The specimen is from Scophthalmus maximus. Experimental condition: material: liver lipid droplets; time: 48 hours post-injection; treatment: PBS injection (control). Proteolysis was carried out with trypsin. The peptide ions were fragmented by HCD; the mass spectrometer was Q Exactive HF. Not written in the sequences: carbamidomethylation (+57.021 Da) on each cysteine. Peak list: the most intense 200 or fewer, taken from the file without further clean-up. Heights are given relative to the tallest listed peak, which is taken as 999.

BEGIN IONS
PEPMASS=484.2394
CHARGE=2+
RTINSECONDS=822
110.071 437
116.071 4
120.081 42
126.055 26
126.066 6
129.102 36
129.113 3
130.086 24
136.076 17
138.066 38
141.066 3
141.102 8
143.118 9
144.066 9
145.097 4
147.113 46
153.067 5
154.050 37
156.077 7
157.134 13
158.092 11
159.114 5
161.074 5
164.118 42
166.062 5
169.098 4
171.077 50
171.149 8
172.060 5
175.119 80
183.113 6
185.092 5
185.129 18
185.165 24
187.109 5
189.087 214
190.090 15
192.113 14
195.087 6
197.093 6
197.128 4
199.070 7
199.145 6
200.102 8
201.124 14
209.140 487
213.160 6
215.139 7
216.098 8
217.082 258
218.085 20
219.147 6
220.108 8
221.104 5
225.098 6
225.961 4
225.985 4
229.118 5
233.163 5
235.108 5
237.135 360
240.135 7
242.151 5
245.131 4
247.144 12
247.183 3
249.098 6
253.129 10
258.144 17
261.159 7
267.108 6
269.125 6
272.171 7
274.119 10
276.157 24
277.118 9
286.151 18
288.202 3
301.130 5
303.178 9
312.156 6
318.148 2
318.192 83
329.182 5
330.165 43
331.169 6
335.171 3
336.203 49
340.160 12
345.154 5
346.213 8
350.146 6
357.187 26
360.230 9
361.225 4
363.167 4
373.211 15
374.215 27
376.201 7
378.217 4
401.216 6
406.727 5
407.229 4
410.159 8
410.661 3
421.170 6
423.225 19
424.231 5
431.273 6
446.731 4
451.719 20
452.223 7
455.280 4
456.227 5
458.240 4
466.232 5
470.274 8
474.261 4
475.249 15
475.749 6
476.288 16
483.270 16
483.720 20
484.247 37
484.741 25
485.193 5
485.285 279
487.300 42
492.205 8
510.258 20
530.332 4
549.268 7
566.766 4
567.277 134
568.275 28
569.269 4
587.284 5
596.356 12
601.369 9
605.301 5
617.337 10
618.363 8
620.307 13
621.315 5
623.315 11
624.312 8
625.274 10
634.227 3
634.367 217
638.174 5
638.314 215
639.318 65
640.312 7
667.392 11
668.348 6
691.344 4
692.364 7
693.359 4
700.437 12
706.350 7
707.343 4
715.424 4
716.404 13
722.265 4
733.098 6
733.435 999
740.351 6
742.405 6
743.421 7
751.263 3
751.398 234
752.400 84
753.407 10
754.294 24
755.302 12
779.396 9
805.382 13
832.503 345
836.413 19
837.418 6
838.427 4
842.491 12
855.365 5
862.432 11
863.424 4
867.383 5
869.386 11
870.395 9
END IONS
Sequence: SELAGSFEK
Probability: 99%
Modifications: none
Theoretical neutral mass: 966.4658 Da
Mass error: -1.6 ppm
Explained intensity: 26%
Cleavages seen: 7 of 8
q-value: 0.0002
Order not fixed by the main ion series: S1-E2
Identified fragments:
- 147.113: y1
- 276.157: y2
- 423.225: y3
- 510.258: y4
- 567.277: y5
- 638.314: y6
- 751.398: y7
- 376.201: y7++
- 217.082: b2
- 330.165: b3
- 129.102: y1-H2O
- 130.086: y1-NH3
- 258.144: y2-H2O
- 549.268: y5-H2O
- 620.307: y6-H2O
- 862.432: y8-H2O
- 199.070: b2-H2O
- 312.156: b3-H2O
- 189.087: a2
- 216.098: int. AGS
- 242.151: int. LAG
- 329.182: int. LAGS
- 363.167: int. AGSF
- 421.170: int. GSFE
- 120.081: F immonium
- 190.090: a2 iso1
- 218.085: b2 iso1
- 331.169: b3 iso1
- 424.231: y3 iso1
- 568.275: y5 iso1
- 621.315: y6-H2O iso1
- 639.318: y6 iso1
- 752.400: y7 iso1
- 753.407: y7 iso2